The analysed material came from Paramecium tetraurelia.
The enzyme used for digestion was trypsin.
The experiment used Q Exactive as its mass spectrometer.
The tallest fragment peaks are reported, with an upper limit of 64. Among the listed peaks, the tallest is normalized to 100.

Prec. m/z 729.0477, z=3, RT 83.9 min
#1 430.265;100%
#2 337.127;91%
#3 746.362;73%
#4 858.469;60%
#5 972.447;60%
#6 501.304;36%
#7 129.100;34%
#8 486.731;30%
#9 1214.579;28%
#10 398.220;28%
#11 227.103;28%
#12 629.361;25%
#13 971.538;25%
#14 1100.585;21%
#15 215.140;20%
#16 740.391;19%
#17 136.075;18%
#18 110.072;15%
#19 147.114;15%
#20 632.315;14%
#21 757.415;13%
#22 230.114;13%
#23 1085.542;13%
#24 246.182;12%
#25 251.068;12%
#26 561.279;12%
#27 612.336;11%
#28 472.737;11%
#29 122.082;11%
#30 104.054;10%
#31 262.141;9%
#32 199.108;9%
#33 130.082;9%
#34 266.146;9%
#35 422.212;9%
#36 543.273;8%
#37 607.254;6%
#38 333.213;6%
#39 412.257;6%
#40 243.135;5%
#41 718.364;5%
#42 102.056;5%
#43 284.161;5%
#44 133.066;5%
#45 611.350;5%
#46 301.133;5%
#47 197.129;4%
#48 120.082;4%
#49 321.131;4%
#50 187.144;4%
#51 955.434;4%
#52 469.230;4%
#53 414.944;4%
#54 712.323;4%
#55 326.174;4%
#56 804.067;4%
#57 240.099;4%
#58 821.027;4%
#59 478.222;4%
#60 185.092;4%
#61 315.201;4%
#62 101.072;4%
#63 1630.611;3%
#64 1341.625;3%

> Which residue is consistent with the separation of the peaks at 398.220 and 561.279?
Gap: 163.059 | Match: tyrosine (Y) | Residue mass: 163.063

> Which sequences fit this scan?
{"LFHYANPEIEITQQAPSVK": 0.99}

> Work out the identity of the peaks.
| m/z | ion |
|---|---|
| 430.265 | y4 |
| 746.362 | b6 |
| 858.469 | y8 |
| 972.447 | b8 |
| 501.304 | y5 |
| 486.731 | b8^2+ |
| 1214.579 | b10 |
| 398.220 | b3 |
| 227.103 | PE internal |
| 629.361 | y6 |
| 971.538 | y9 |
| 1100.585 | y10 |
| 215.140 | IT internal |
| 740.391 | y7-17 |
| 136.075 | immonium Y |
| 110.072 | immonium H |
| 147.114 | y1 |
| 632.315 | b5 |
| 757.415 | y7 |
| 230.114 | TQ internal |
| 1085.542 | b9 |
| 246.182 | y2 |
| 561.279 | b4 |
| 612.336 | y6-17 |
| 199.108 | PE-28 internal |
| 422.212 | b7^2+ |
| 543.273 | b9^2+ |
| 333.213 | y3 |
| 412.257 | y4-18 |
| 243.135 | EI internal |
| 718.364 | a6 |
| 102.056 | immonium E |
| 284.161 | PSV internal |
| 611.350 | y6-18 |
| 197.129 | IT-18 internal |
| 120.082 | immonium F |
| 187.144 | IT-28 internal |
| 955.434 | b8-17 |
| 469.230 | PEIE internal |
| 478.222 | b8-17^2+ |
| 185.092 | PS internal |
| 315.201 | y3-18 |

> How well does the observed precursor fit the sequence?
Compared with the calculated m/z (729.0478), the error amounts to -0.1 ppm.